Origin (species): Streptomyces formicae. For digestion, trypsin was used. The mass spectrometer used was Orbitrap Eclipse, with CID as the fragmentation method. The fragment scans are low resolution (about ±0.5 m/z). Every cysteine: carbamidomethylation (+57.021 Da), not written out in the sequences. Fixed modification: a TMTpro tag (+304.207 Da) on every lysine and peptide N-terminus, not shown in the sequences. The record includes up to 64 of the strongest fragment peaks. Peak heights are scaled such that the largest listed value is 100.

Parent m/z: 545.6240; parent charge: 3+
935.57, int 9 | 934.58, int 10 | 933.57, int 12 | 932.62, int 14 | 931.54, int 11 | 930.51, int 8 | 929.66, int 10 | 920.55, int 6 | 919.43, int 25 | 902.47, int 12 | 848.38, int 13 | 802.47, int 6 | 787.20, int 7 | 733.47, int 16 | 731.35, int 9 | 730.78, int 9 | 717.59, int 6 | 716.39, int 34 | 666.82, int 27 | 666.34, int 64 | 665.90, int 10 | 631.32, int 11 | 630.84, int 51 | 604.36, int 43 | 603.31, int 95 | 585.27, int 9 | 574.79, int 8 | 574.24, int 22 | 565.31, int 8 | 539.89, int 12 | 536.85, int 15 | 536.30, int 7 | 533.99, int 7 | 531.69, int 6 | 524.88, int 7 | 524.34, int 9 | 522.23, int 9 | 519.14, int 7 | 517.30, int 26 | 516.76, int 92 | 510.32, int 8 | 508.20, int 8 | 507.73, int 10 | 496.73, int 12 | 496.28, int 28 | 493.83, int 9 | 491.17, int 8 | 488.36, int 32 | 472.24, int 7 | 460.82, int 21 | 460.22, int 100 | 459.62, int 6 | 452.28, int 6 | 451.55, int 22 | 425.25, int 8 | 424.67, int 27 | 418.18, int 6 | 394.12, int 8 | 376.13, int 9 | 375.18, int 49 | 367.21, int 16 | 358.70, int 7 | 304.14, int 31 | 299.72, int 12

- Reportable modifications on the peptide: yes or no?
  The answer is no.

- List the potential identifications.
  ADIEDALDLAER
Conf.: very high

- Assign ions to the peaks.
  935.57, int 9 [none] | 934.58, int 10 [none] | 933.57, int 12 [none] | 932.62, int 14 [none] | 931.54, int 11 [none] | 930.51, int 8 [none] | 929.66, int 10 [none] | 920.55, int 6 [b6+i] | 919.43, int 25 [b6] | 902.47, int 12 [y8] | 848.38, int 13 [b5] | 802.47, int 6 [none] | 787.20, int 7 [none] | 733.47, int 16 [b4] | 731.35, int 9 [none] | 730.78, int 9 [b11²⁺] | 717.59, int 6 [none] | 716.39, int 34 [y6] | 666.82, int 27 [none] | 666.34, int 64 [b10²⁺] | 665.90, int 10 [none] | 631.32, int 11 [b9²⁺] | 630.84, int 51 [none] | 604.36, int 43 [none] | 603.31, int 95 [y5] | 585.27, int 9 [y5-H2O] | 574.79, int 8 [none] | 574.24, int 22 [b8²⁺] | 565.31, int 8 [b8-H2O²⁺] | 539.89, int 12 [prec-H2O³⁺] | 536.85, int 15 [none] | 536.30, int 7 [none] | 533.99, int 7 [none] | 531.69, int 6 [none] | 524.88, int 7 [none] | 524.34, int 9 [none] | 522.23, int 9 [none] | 519.14, int 7 [none] | 517.30, int 26 [none] | 516.76, int 92 [none] | 510.32, int 8 [none] | 508.20, int 8 [none] | 507.73, int 10 [none] | 496.73, int 12 [none] | 496.28, int 28 [none] | 493.83, int 9 [none] | 491.17, int 8 [none] | 488.36, int 32 [y4] | 472.24, int 7 [none] | 460.82, int 21 [none] | 460.22, int 100 [b6²⁺] | 459.62, int 6 [none] | 452.28, int 6 [none] | 451.55, int 22 [none] | 425.25, int 8 [none] | 424.67, int 27 [none] | 418.18, int 6 [none] | 394.12, int 8 [y7²⁺] | 376.13, int 9 [y3+i] | 375.18, int 49 [y3] | 367.21, int 16 [none] | 358.70, int 7 [y6²⁺] | 304.14, int 31 [y2] | 299.72, int 12 [none]